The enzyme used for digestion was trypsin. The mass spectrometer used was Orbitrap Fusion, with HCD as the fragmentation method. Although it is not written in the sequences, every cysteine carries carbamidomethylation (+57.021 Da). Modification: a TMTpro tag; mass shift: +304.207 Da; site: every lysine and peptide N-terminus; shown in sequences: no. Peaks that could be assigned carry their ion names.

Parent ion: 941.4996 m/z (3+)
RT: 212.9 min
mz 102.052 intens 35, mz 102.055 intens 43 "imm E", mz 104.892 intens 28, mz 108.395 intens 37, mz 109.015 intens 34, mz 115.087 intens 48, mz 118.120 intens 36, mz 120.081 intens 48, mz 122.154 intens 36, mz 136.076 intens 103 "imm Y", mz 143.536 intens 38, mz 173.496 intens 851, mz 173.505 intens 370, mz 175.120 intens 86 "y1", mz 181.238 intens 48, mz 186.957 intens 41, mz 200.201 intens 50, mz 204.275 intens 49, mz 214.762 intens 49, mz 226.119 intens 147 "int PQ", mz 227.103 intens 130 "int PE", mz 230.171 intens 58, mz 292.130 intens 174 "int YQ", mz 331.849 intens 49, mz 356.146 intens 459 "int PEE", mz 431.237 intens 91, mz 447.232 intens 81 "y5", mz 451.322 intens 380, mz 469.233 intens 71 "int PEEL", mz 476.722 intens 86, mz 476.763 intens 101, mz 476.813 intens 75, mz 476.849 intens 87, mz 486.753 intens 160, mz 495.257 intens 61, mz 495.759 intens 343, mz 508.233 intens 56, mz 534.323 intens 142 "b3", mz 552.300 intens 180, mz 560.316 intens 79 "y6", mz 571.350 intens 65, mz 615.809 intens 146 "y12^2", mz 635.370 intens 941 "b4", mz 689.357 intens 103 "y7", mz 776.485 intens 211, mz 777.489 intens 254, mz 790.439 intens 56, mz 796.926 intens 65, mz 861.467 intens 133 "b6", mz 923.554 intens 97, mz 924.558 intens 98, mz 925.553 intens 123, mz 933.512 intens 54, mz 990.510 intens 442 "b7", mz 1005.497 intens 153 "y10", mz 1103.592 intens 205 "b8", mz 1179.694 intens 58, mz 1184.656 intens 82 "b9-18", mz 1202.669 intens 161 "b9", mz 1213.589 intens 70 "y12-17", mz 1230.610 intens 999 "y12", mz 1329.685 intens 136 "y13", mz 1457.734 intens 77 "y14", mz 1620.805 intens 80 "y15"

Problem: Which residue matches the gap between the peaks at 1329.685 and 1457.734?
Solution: It works out to 128.049, which fits glutamine (Q) (residue mass 128.059).

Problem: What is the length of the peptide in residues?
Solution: 24 amino acid residues.

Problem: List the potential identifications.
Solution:
- SAATPEELVYQVPQSTQELSGAGR	90%

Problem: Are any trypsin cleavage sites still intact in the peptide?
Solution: No missed cleavages.

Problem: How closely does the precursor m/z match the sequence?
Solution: The theoretical value, m/z 941.4879, yields a relative error of +12.4 ppm.

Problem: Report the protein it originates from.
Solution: Discoidin, CUB and LCCL domain-containing protein 2 (Dcbld2, Q91ZV3), residues 735 to 758.